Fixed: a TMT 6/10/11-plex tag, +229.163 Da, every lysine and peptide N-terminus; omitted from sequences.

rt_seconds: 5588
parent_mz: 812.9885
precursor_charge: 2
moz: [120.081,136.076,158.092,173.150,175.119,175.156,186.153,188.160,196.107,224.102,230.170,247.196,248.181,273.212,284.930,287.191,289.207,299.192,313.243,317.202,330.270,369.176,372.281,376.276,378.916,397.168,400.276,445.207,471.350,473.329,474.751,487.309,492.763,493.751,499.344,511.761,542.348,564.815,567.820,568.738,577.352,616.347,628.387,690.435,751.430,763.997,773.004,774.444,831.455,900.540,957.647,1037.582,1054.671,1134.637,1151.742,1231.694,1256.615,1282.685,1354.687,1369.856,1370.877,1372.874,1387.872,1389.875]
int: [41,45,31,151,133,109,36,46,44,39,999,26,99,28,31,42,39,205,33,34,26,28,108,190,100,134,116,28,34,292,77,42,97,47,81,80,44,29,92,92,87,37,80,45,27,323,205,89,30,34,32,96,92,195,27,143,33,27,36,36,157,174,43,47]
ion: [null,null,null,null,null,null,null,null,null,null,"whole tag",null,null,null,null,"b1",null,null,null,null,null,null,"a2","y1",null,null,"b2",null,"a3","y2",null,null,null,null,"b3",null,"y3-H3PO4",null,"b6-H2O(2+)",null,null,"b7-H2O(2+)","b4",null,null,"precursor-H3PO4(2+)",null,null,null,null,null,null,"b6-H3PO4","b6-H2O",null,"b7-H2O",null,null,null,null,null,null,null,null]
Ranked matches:
1. GLVEKS(+79.97)PK: very strong
Mods: phosphorylation on S6 | Precursor mass error: +3.4 ppm | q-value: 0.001 | Neutral mass: 1623.962 Da | Order not shown by the fragments: K5-S6

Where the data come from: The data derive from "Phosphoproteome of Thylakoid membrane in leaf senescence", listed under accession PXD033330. Taxonomy: Arabidopsis thaliana. Conditions of this sample: material: leaf thylakoid membrane; extract: phosphopeptides (Fe3+-NTA IMAC enrichment); fraction: 03. Protease for the digest: trypsin. The spectra were recorded on Q Exactive.